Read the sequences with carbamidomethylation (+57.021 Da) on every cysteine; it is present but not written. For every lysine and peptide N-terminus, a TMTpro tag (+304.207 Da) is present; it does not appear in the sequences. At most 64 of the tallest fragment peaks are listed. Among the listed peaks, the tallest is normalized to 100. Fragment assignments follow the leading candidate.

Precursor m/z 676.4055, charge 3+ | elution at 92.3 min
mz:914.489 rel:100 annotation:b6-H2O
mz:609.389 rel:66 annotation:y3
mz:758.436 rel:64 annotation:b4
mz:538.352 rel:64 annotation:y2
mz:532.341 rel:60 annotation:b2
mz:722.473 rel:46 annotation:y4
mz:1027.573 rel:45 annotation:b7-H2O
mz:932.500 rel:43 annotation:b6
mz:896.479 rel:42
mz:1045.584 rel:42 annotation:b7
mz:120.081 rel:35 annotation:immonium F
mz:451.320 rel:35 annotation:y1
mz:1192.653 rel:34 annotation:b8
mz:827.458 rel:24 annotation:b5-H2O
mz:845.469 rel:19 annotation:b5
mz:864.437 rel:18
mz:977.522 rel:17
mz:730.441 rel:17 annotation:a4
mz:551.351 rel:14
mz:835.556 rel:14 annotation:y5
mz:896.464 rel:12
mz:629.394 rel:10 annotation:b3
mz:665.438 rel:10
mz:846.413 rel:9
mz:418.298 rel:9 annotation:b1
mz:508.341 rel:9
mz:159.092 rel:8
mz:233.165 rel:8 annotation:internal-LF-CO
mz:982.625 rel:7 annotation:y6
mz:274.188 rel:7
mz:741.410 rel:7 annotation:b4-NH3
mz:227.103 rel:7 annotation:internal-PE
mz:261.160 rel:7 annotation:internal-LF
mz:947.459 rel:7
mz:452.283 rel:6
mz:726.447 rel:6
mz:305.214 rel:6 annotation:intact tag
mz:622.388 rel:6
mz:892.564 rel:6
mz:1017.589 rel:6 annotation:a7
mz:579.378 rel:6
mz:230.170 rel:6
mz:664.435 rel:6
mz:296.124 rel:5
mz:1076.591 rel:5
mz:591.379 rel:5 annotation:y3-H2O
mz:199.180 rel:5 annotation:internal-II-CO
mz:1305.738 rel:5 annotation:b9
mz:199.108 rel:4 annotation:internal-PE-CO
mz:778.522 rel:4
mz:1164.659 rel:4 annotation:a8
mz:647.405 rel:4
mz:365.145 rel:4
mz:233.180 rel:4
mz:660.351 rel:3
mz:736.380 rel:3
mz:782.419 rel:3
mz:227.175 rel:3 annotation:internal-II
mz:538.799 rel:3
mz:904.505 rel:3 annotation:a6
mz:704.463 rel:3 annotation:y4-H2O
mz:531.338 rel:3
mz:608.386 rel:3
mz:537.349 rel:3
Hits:
#1 LNPESSLFIIASK (confidence 99%)
Modified residues: only the fixed ones
Molecular formula: C81[13C]14H157N17[15N]4O26
Theoretical neutral mass: 2026.1960 Da
Precursor error: -0.6 ppm
Cleavages seen: 12 of 12
Protein match: Glucose-6-phosphate isomerase (Gpi, Q6P6V0)
Position in protein: 199-211
Protein's organism: Rattus norvegicus
Neutral mass: 2026.195 Da

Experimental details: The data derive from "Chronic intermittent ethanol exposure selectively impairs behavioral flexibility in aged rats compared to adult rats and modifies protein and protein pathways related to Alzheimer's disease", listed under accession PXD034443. Sample from Rattus norvegicus. Conditions of this sample: material: hippocampus; time: aged (70 weeks old at start); tmt mix: ethanol gavage and water gavage rats; fraction: 16. Digestion of the proteins employed trypsin. The instrument used was Q Exactive HF.